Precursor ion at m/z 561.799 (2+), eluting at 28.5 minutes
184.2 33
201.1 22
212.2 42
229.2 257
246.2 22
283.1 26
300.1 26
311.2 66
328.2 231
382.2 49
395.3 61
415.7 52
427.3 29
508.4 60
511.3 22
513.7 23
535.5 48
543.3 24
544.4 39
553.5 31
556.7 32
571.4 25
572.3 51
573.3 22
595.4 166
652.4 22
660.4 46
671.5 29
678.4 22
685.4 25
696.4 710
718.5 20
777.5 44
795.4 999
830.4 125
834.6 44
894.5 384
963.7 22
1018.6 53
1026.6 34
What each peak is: 395.3 = y3 | 508.4 = y4 | 595.4 = y5 | 696.4 = y6 | 795.4 = y7 | 894.5 = y8 | 229.2 = b2 | 328.2 = b3 | 427.3 = b4 | 678.4 = y6-18 | 777.5 = y7-18 | 212.2 = b2-17 | 311.2 = b3-17 | 511.3 = b5-17 | 201.1 = a2 | 300.1 = a3
First choice: NNVVTSIYGR
Confidence: high
Elemental formula: C48H79N15O16
Calculated mass: 1121.5829 Da
Bonds covered: 6 of 9
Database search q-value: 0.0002

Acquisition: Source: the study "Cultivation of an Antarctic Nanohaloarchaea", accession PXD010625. Recorded for this sample: run type: fraction series; organism: Candidatus Nanohaloarchaeum antarcticus with Halorubrum lacusprofundi (enrichment co-culture); material: cells (whole cell protein extract); extract: SDS-PAGE gel slice, in-gel trypsin digest; fraction: gel slice 52-95 kDa. Proteolysis was carried out with trypsin. The mass spectrometer was Orbitrap Fusion Lumos. Fragments were measured at unit resolution, so match them within 0.5 m/z.